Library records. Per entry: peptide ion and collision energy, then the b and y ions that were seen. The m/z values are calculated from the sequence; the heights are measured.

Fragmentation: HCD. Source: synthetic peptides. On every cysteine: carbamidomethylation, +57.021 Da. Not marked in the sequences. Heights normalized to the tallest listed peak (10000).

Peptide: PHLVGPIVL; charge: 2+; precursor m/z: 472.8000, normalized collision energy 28
- 132.102;2600 <y1>
- 231.170;2500 <y2>
- 235.119;1100 <b2>
- 301.176;2600 <b6^2>
- 348.203;500 <b3>
- 357.719;400 <b7^2>
- 407.253;200 <b8^2>
- 447.271;1200 <b4>
- 498.329;200 <y5>
- 504.293;2100 <b5>
- 601.346;500 <b6>
- 710.481;400 <y7>
- 714.430;10000 <b7>
- 813.498;2600 <b8>

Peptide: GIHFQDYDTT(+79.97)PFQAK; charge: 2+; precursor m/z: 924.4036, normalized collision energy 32
- 147.113;1300 <y1>
- 218.150;2000 <y2>
- 308.172;8599 <b3>
- 346.208;1899 <y3>
- 455.240;2000 <b4>
- 493.277;900 <y4>
- 583.299;1400 <b5>
- 590.330;10000 <y5>
- 698.326;1801 <b6>
- 839.351;2000 <y13^2>
- 861.389;1500 <b7>
- 872.391;800 <y7>
- 976.416;2100 <b8>
- 1150.482;800 <y9>
- 1265.509;900 <y10>
- 1540.636;800 <y12>

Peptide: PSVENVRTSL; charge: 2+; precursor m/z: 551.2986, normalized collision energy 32
- 132.102;300 <y1>
- 185.092;5498 <b2>
- 219.134;300 <y2>
- 284.160;1100 <b3>
- 320.182;100 <y3>
- 391.711;400 <b7^2>
- 413.203;900 <b4>
- 442.235;300 <b8^2>
- 459.256;200 <y8^2>
- 476.283;1500 <y4>
- 485.751;600 <b9^2>
- 527.246;300 <b5>
- 575.351;1200 <y5>
- 626.314;200 <b6>
- 689.394;4199 <y6>
- 782.416;300 <b7>
- 818.437;7300 <y7>
- 883.463;100 <b8>
- 917.505;6699 <y8>
- 970.495;100 <b9>
- 1004.537;10000 <y9>

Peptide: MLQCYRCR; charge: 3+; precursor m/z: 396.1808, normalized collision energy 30
- 175.119;600 <y1>
- 245.132;200 <b2>
- 327.661;300 <y4^2>
- 335.150;500 <y2>
- 407.676;1300 <y5^2>
- 471.705;5898 <y6^2>
- 528.247;10000 <y7^2>

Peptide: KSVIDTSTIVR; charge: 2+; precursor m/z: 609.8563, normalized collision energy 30
- 175.119;2100 <y1>
- 216.134;1899 <b2>
- 274.187;400 <y2>
- 315.203;1899 <b3>
- 387.271;300 <y3>
- 428.287;1700 <b4>
- 488.319;700 <y4>
- 543.314;1400 <b5>
- 575.351;1400 <y5>
- 644.361;200 <b6>
- 676.399;6099 <y6>
- 791.426;9902 <y7>
- 832.441;200 <b8>
- 904.510;8701 <y8>
- 945.525;400 <b9>
- 1003.578;5698 <y9>
- 1044.594;300 <b10>
- 1090.610;10000 <y10>

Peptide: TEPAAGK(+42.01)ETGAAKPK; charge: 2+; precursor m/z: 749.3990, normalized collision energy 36
- 147.113;800 <y1>
- 231.098;2800 <b2>
- 244.166;8398 <y2>
- 328.150;500 <b3>
- 372.261;1500 <y3>
- 399.187;400 <b4>
- 443.298;700 <y4>
- 470.225;400 <b5>
- 486.280;100 <y9^2>
- 514.335;200 <y5>
- 514.790;500 <y10^2>
- 550.309;1801 <y11^2>
- 571.356;1200 <y6>
- 585.828;1000 <y12^2>
- 634.354;10000 <y13^2>
- 672.404;2300 <y7>
- 697.352;800 <b7>
- 801.446;2600 <y8>
- 971.552;1200 <y9>
- 1028.573;4399 <y10>
- 1099.611;4399 <y11>
- 1170.648;2000 <y12>
- 1267.700;2900 <y13>

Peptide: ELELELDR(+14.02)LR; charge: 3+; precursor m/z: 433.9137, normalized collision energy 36
- 175.119;3501 <y1>
- 229.664;7998 <y3^2>
- 243.134;2700 <b2>
- 287.177;1400 <y4^2>
- 288.203;1100 <y2>
- 343.719;6299 <y5^2>
- 372.177;300 <b3>
- 408.240;7100 <y6^2>
- 458.320;500 <y3>
- 464.782;10000 <y7^2>
- 529.304;8301 <y8^2>
- 585.846;900 <y9^2>
- 686.431;100 <y5>
- 815.473;100 <y6>

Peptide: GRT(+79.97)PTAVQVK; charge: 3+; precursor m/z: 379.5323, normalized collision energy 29
- 147.113;3701 <y1>
- 198.076;400 <b3^2>
- 214.130;7500 <b2>
- 237.158;300 <y4^2>
- 246.181;5098 <y2>
- 297.126;1300 <b5^2>
- 374.240;3401 <y3>
- 395.144;4299 <b3>
- 473.308;8301 <y4>
- 544.345;10000 <y5>
- 593.244;300 <b5>
- 645.393;1000 <y6>
- 664.281;400 <b6>

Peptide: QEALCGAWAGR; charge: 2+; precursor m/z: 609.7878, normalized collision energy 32
- 175.119;800 <y1>
- 232.140;1100 <y2>
- 258.108;1700 <b2>
- 303.178;1500 <y3>
- 329.146;2000 <b3>
- 389.177;900 <y7^2>
- 442.230;400 <b4>
- 489.257;2100 <y4>
- 560.294;1200 <y5>
- 617.315;6899 <y6>
- 777.346;10000 <y7>
- 890.430;3401 <y8>
- 961.467;5801 <y9>
- 1090.510;600 <y10>

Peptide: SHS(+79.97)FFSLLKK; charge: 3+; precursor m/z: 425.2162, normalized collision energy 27
- 147.113;3101 <y1>
- 194.650;400 <y3^2>
- 225.098;4700 <b2>
- 251.192;2200 <y4^2>
- 275.208;4399 <y2>
- 294.708;3101 <y5^2>
- 343.620;400 <b5^2>
- 368.242;600 <y6^2>
- 387.136;1400 <b6^2>
- 388.292;8901 <y3>
- 392.097;1300 <b3>
- 441.776;400 <y7^2>
- 501.376;6499 <y4>
- 539.165;2100 <b4>
- 588.408;10000 <y5>
- 593.805;500 <y9^2>
- 686.233;2500 <b5>
- 735.476;600 <y6>
- 773.265;1300 <b6>
- 886.349;400 <b7>